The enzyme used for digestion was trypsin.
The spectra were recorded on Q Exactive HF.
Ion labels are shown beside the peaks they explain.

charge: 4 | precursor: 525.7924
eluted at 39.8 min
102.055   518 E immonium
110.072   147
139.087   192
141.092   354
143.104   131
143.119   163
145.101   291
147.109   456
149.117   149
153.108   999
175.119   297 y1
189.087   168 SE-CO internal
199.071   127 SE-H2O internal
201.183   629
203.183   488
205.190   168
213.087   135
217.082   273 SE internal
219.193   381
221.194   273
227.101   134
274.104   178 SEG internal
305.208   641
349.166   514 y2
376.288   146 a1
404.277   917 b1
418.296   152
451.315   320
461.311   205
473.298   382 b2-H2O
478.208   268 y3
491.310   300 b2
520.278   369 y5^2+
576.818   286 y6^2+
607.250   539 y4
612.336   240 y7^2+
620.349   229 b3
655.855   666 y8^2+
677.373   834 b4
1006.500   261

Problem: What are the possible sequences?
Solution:
1. (itraq8)-VSEGLSALK(itraq8)EEC(pam)R | 90%

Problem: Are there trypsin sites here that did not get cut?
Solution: 1 skipped, after K9.

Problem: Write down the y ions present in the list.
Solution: y1, y2, y3, y4, y5, y6, y7 and y8.